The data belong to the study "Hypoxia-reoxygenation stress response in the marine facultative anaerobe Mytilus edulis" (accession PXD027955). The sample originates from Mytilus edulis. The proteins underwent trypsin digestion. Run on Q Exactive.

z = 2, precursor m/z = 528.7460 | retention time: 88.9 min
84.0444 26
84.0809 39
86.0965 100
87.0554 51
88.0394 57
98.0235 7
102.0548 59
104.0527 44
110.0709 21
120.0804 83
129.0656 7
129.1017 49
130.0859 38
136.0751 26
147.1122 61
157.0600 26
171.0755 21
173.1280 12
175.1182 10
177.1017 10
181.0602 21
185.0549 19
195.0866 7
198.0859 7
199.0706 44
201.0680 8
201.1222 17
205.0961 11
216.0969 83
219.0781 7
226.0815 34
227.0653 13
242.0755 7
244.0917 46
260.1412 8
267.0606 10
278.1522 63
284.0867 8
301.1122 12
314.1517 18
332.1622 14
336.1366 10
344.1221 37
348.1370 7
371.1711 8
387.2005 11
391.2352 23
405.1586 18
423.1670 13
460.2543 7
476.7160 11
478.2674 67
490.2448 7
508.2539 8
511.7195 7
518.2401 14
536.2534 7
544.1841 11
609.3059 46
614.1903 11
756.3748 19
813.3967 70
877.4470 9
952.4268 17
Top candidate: NEGFMSLMK [99%]
Modifications: none
Calculated mass: 1055.4780 Da
Backbone bonds with an ion: 7 of 8
Protein match: ADP/ATP translocase (MEDL_43957, A0A8S3TBB4)
Position in protein: 284-292
Organism: Mytilus edulis
Precursor neutral mass: 1055.477 Da
Annotated peaks: immonium E-H2O = 84.0444, immonium K-NH3 = 84.0809, immonium L/I = 86.0965, a1 = 87.0554, immonium E = 102.0548, immonium M = 104.0527, immonium F = 120.0804, y1-H2O = 129.1017, y1-NH3 = 130.0859, y1 = 147.1122, internal-SL-CO = 173.1280, internal-GF-CO = 177.1017, internal-MS-H2O = 201.0680, internal-SL = 201.1222, internal-GF = 205.0961, a2 = 216.0969, internal-MS = 219.0781, b2-H2O = 226.0815, b2-NH3 = 227.0653, b2 = 244.0917, y2-H2O = 260.1412, y2 = 278.1522, b3-NH3 = 284.0867, b3 = 301.1122, internal-MSL-H2O = 314.1517, internal-MSL = 332.1622, internal-GFM = 336.1366, y3 = 391.2352, internal-GFMS = 423.1670, y4-H2O = 460.2543, y4 = 478.2674, y5 = 609.3059, y6 = 756.3748, y7 = 813.3967